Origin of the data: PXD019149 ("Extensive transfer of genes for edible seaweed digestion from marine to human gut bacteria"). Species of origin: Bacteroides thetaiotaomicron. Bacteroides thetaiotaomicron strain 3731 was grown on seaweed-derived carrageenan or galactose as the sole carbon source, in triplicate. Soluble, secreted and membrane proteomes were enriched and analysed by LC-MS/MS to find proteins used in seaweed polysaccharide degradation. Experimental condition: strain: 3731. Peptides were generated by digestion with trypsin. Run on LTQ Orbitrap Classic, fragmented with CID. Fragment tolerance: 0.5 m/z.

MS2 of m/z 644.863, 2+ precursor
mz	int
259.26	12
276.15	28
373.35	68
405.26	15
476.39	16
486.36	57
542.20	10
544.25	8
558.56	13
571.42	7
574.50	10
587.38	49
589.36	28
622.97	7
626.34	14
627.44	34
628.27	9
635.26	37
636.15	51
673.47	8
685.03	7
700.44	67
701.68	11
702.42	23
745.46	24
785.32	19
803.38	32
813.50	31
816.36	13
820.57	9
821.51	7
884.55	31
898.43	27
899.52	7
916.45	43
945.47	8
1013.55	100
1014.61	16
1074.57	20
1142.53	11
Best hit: FQEAILTLPEK
Match probability: 99%
Modified residues: none
Elemental formula: C60H97N13O18
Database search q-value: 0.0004
Neutral mass: 1287.711 Da
Residues the ladder does not order: F1-E3, P9-E10
Assigned peaks:
m/z 259.26: b2-17 or y2-17
m/z 276.15: b2 or y2
m/z 373.35: y3
m/z 405.26: b3
m/z 476.39: b4
m/z 486.36: y4
m/z 587.38: y5
m/z 589.36: b5
m/z 636.15: prec-18^2
m/z 700.44: y6
m/z 702.42: b6
m/z 803.38: b7
m/z 813.50: y7
m/z 884.55: y8
m/z 898.43: b8-18
m/z 916.45: b8
m/z 1013.55: y9 or b9
m/z 1142.53: b10